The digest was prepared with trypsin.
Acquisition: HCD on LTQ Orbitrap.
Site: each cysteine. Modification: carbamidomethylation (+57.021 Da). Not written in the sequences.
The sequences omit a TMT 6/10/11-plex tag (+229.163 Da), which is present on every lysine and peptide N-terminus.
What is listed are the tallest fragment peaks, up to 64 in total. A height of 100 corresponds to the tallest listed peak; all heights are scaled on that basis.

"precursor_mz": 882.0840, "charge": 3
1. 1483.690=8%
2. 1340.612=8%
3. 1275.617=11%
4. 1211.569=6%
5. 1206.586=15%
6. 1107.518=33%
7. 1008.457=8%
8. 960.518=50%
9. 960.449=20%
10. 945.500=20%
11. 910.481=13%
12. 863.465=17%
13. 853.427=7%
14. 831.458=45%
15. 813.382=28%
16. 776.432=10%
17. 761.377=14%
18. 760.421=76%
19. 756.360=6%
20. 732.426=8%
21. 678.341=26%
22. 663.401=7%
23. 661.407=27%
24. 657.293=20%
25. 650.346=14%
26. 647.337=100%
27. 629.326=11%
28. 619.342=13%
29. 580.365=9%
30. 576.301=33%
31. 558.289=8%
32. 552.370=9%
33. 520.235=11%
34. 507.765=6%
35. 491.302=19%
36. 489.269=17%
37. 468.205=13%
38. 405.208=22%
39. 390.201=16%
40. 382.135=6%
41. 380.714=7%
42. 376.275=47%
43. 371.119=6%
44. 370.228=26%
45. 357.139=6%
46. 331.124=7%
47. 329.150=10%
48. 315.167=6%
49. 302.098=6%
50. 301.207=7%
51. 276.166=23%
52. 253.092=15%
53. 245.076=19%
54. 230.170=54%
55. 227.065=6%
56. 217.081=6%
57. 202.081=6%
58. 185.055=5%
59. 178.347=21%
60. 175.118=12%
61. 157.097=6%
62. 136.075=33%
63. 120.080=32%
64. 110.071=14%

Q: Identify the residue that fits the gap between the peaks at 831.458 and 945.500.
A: Measured gap 114.042 versus residue mass 114.043: a match to asparagine (N).

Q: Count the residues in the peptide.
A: It contains 22 residues.

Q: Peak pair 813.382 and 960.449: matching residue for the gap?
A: A gap of 147.067 fits phenylalanine (F), residue mass 147.068.

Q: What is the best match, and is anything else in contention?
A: CVSALANSEGGYVFFGVHDETR
Probability correct: 0.90

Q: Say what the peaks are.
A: 647.337 = b4 | 760.421 = b5 | 230.170 = intact tag | 831.458 = b6 | 136.075 = imm Y | 1107.518 = y9 | 576.301 = b3 | 120.080 = imm F | 813.382 = y7 | 276.166 = y2 | 405.208 = y3 | 960.449 = y8 | 657.293 = y5 | 945.500 = b7 | 245.076 = internal-DE | 489.269 = b2 | 390.201 = b1 | 253.092 = internal-HD | 1206.586 = y10 | 110.071 = imm H | 619.342 = a4 | 175.118 = y1 | 520.235 = y4 | 629.326 = b4-H2O | 1275.617 = b11 | 329.150 = y5(2+) | 1483.690 = y13 | 732.426 = a5 | 558.289 = b3-H2O | 331.124 = internal-NSE | 217.081 = internal-SE | 227.065 = internal-DE-H2O | 202.081 = internal-NS | 756.360 = y6 | 382.135 = internal-HDE | 157.097 = internal-GV

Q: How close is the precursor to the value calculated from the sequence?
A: The error is -10.9 ppm, given a calculated m/z of 882.0936.

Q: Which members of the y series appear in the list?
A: y1, y2, y3, y4, y5, y6, y7, y8, y9, y10 and y13.

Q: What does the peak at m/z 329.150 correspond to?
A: The signal at m/z 329.150 corresponds to y5(2+), namely the last 5 residues (HDETR), charge 2+.